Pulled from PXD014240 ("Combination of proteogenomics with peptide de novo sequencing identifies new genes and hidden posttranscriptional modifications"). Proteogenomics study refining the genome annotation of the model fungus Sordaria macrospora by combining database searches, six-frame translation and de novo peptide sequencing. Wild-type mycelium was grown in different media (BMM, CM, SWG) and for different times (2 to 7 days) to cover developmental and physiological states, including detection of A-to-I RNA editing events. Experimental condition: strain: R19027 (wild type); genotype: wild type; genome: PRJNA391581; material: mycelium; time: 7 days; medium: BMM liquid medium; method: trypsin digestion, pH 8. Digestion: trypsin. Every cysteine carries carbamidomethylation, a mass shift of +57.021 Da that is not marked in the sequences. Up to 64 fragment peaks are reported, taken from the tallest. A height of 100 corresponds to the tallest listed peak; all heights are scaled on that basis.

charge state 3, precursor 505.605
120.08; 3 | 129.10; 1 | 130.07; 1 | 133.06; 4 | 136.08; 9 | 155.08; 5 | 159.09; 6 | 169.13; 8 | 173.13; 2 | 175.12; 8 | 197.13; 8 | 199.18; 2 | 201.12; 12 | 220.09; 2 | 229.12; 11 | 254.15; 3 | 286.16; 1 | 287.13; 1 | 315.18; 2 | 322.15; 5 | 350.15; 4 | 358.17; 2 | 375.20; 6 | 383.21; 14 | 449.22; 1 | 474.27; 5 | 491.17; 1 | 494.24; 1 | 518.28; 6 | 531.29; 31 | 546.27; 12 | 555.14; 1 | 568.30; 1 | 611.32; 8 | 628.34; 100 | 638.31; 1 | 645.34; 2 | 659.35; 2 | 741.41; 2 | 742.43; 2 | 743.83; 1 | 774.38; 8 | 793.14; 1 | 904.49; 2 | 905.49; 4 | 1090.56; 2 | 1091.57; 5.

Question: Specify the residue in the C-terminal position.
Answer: That is arginine (R).

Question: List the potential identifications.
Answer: VEPVWYLPGVAER - confident

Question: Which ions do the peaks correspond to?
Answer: Y immonium 136.08; internal PG 155.08; W immonium 159.09; internal PV-CO 169.13; y1 175.12; internal PV 197.13; a2 201.12; b2 229.12; internal PGV 254.15; internal VW 286.16; y2-NH3 287.13; internal WY-CO 322.15; internal WY 350.15; y3-NH3 358.17; y3 375.20; internal PVW 383.21; internal VWY 449.22; y4 474.27; y5 531.29; internal PVWY 546.27; b5 611.32; y6 628.34; internal PVWYL 659.35; b6 774.38; y8 904.49; y9 1090.56

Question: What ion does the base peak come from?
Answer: The peak at m/z 628.34 belongs to y6, i.e. the last 6 residues (PGVAER), charge 1+.

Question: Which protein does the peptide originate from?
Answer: GTP cyclohydrolase II (SMACR_07018, A0A8S8ZCW7), residues 260 to 272.

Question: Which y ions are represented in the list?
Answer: y1, y3, y4, y5, y6, y8 and y9.